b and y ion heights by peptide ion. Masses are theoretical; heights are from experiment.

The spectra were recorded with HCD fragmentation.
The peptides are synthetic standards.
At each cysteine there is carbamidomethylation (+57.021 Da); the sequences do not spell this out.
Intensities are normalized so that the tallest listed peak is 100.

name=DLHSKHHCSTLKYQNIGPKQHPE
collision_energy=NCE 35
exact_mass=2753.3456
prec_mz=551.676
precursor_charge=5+
148.060 12 = y1
229.118 4 = b2
245.113 100 = y2
366.177 12 = b3
368.193 4 = y6^2+
382.172 4 = y3
396.704 3 = y7^2+
428.215 3 = b7^2+
437.554 2 = y11^3+
453.209 2 = b4
480.253 2 = y12^3+
508.230 3 = b8^2+
510.267 8 = y9^2+
574.296 4 = y10^2+
579.283 2 = b14^3+
580.641 1 = y15^3+
602.270 3 = b10^2+
633.984 3 = y16^3+
638.326 2 = y5
655.828 8 = y11^2+
658.812 5 = b11^2+
673.999 1 = b17^3+
679.671 2 = y17^3+
719.875 3 = y12^2+
722.859 2 = b12^2+
725.357 1 = y18^3+
735.378 3 = y6
776.418 2 = y13^2+
792.400 6 = y7

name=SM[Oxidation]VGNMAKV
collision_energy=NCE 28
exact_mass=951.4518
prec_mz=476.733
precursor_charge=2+
118.086 5 = y1
235.075 74 = b2
246.181 24 = y2
317.218 10 = y3
334.143 12 = b3
359.699 1 = y7^2+
391.165 2 = b4
433.217 6 = y8^2+
448.259 6 = y4
505.208 3 = b5
562.302 5 = y5
619.323 64 = y6
636.248 6 = b6
707.285 5 = b7
718.392 100 = y7
865.427 2 = y8

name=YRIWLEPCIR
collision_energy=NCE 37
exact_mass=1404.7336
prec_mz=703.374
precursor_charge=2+
175.119 53 = y1
288.203 7 = y2
320.172 31 = b2
433.256 6 = b3
448.234 4 = y3
545.286 100 = y4
619.335 11 = b4
621.842 9 = y9^2+
674.329 26 = y5
732.419 23 = b5
787.413 34 = y6
861.462 80 = b6
973.492 63 = y7
1086.576 54 = y8
1118.545 14 = b8

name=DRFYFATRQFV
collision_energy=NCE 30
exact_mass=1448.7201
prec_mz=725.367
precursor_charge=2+
118.086 3 = y1
265.155 5 = y2
272.135 7 = b2
529.264 15 = b8^2+
549.314 2 = y4
582.267 2 = b4
593.294 4 = b9^2+
650.362 2 = y5
666.828 4 = b10^2+
667.854 100 = y10^2+
721.399 6 = y6
729.336 3 = b5
800.373 6 = b6
868.468 9 = y7
901.420 3 = b7
1031.531 6 = y8
1178.599 12 = y9

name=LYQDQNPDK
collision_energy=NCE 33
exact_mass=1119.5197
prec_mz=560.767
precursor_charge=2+
147.113 29 = y1
262.140 8 = y2
277.155 27 = b2
359.193 57 = y3
422.693 9 = y7^2+
473.235 21 = y4
504.225 11 = y8^2+
601.294 25 = y5
716.321 64 = y6
844.380 100 = y7
1007.443 31 = y8

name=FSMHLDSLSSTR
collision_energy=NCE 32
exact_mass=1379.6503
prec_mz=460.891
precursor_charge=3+
175.119 11 = y1
225.619 2 = y4^2+
235.108 5 = b2
276.167 8 = y2
282.161 1 = y5^2+
363.199 31 = y3
409.679 3 = b7^2+
450.231 100 = y4
503.207 7 = b4
508.262 28 = y9^2+
563.315 10 = y5
573.782 4 = y10^2+
616.291 5 = b5
617.298 16 = y11^2+
650.347 15 = y6
731.318 8 = b6
765.374 25 = y7
818.350 16 = b7
878.458 20 = y8
931.434 1 = b8
1015.517 4 = y9

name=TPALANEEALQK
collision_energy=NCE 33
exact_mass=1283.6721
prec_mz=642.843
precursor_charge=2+
147.113 19 = y1
199.108 58 = b2
270.145 100 = b3
275.171 24 = y2
383.229 24 = b4
388.255 20 = y3
454.266 10 = b5
459.293 26 = y4
508.275 1 = y9^2+
568.309 3 = b6
588.335 18 = y5
592.320 60 = y11^2+
697.352 6 = b7
717.378 14 = y6
826.394 6 = b8
831.421 48 = y7
897.431 11 = b9
902.458 97 = y8
1010.515 3 = b10
1015.542 50 = y9
1086.579 49 = y10
1138.574 2 = b11
1183.632 5 = y11